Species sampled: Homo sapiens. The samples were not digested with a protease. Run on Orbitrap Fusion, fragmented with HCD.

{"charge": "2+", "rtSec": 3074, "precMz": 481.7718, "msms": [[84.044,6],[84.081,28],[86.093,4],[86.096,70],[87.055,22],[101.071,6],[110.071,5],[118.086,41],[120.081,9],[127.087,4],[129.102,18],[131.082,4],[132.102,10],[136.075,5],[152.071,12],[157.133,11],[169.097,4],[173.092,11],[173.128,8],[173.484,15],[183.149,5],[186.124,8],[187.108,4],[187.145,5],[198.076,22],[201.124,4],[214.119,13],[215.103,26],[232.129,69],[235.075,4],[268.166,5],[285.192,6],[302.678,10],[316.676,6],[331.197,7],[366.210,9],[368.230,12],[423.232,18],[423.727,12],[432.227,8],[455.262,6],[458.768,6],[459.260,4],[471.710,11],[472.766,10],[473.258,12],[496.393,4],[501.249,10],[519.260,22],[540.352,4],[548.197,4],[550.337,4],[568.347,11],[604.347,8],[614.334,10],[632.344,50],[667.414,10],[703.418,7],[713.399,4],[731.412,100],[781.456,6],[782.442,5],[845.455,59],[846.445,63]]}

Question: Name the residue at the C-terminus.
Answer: That is valine (V).

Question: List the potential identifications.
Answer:
1) KGVM[Oxidation]SLVNV [99%]

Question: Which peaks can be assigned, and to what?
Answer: 84.081 -> immonium K-NH3; 86.096 -> immonium L/I; 87.055 -> immonium N; 118.086 -> y1; 169.097 -> b2-NH3; 173.128 -> internal-SL-CO; 186.124 -> b2; 201.124 -> internal-SL; 214.119 -> y2-H2O; 215.103 -> y2-NH3; 232.129 -> y2; 235.075 -> internal-M[Oxidation]S; 268.166 -> b3-NH3; 285.192 -> b3; 316.676 -> b6^2; 331.197 -> y3; 366.210 -> b7^2; 368.230 -> b4-CH4SO; 423.232 -> b8^2; 432.227 -> b4; 455.262 -> b5-CH4SO; 472.766 -> p-H2O^2; 473.258 -> p-NH3^2; 501.249 -> b5-H2O; 519.260 -> b5; 568.347 -> b6-CH4SO; 604.347 -> a6; 614.334 -> b6-H2O; 632.344 -> b6; 667.414 -> b7-CH4SO; 703.418 -> a7; 713.399 -> b7-H2O; 731.412 -> b7; 781.456 -> b8-CH4SO; 845.455 -> b8

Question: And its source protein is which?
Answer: Rabankyrin-5 (ANKFY1, Q9P2R3), residues 156 to 164.

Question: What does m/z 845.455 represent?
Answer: Identity of m/z 845.455: b8 - the first 8 residues (KGVMSLVN), charge 1+.